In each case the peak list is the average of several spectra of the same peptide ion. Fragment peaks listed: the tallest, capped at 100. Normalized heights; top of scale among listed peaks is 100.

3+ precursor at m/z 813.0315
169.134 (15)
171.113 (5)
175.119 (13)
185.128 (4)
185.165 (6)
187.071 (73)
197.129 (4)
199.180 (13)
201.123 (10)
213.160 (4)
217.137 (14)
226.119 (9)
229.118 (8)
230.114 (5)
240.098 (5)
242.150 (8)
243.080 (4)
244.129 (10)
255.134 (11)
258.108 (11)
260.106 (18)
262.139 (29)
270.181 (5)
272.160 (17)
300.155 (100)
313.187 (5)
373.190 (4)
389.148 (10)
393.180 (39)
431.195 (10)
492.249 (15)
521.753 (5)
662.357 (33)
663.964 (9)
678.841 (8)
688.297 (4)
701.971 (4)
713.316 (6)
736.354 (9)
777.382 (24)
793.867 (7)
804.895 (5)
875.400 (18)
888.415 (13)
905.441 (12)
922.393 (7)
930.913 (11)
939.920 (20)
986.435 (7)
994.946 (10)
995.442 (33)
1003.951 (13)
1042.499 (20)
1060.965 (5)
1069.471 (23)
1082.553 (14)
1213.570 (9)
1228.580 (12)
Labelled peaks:
y2 +DK 262.14
y3 +M 393.18
y4 +V 492.25
y6 +GL 662.36
y7 +D 777.38
y8 +Q 905.44
y9 +H 1042.50
y9++ 521.75
y10 +W 1228.58
y11++ +K 678.84
y12++ +D 736.35
y13++ +D 793.87
y14++ +Y 875.40
y15++ +E 939.92
y16++ +Q 1003.95
y17++ +M 1069.47
y17+++ 713.32
b2 +DA 187.07
b3 +L 300.16
b4 +M 431.20
b6 +QE 688.30
y2-H2O 244.13
y8-NH3 888.42
y15-H2O++ 930.91
y16-H2O++ 994.95
y16-NH3++ 995.44
y17-NH3++ 1060.97
a3 272.16
internal-GL 171.11
internal-AL 185.13
internal-LV-CO 185.17
internal-LV 213.16
internal-QE-CO 230.11
internal-QE-H2O 240.10
internal-QE 258.11
internal-MQ 260.11
internal-GLV 270.18
internal-LMQ 373.19
internal-MQE 389.15
Plausible peptides:
- DALMQEYDDKWHQDGLVMDK | almost certain, 99%
Calculated monoisotopic mass: 2436.0726 Da
Bonds covered: 16 of 19
Order not shown by the fragments: D1-A2, G15-L16, D19-K20

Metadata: The sample was taken from Escherichia coli. MS2 fragmentation method: HCD.